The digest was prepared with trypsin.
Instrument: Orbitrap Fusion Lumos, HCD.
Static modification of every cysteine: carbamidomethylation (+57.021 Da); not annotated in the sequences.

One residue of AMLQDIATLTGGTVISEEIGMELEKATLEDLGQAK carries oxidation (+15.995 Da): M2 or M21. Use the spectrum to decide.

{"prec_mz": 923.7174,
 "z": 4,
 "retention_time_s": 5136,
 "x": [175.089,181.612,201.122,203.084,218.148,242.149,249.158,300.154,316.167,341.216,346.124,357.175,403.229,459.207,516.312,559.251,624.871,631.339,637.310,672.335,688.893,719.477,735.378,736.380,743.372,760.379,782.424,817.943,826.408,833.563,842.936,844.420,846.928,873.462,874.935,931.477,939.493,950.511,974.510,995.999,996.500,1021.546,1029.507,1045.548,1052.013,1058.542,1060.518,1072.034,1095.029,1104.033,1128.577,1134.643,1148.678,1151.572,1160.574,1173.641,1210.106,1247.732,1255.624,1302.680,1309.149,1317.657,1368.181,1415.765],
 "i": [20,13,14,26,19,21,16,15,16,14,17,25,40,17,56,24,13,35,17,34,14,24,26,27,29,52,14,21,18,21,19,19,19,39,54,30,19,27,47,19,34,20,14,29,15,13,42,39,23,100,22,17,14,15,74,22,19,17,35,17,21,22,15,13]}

It is on M21, making the peptide AMLQDIATLTGGTVISEEIGM[Oxidation]ELEKATLEDLGQAK. ion(s): y16++ at 874.935, y20++ at 1104.033 and y21++ at 1160.574 | fits: M21 | does not fit: M2.

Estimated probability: 99%
Annotated peaks: 1104.03 (y20++), 1160.57 (y21++), 516.31 (y5), 874.94 (y16++), 760.38 (y7), 974.51 (y9), 1060.52 (y19++), 403.23 (y4), 873.46 (y8), 1072.03 (y20-CH4SO++), 631.34 (y6), 1255.62 (b13-H2O), 996.50 (y18++ M+1), 672.34 (b6), 931.48 (y17++), 743.37 (b7), 1045.55 (y10), 203.08 (b2), 357.18 (int LQD), 559.25 (b5), 1095.03 (y20-H2O++), 1128.58 (y21-CH4SO++), 1317.66 (y25++), 1173.64 (y11), 242.15 (int LQ), 1309.15 (y25-NH3++), 175.09 (a2), 842.94 (y16-CH4SO++), 844.42 (b8), 996.00 (y18++), 939.49 (b9-H2O), 1210.11 (y22++), 218.15 (y2), 826.41 (b8-H2O), 1302.68 (y12), 346.12 (int SEE), 459.21 (int ISEE), 316.17 (b3), 1151.57 (y21-H2O++), 1368.18 (y26++), 1052.01 (y19-NH3++), 300.15 (int DIA), 201.12 (y2-NH3), 1415.77 (y13), 1058.54 (b10)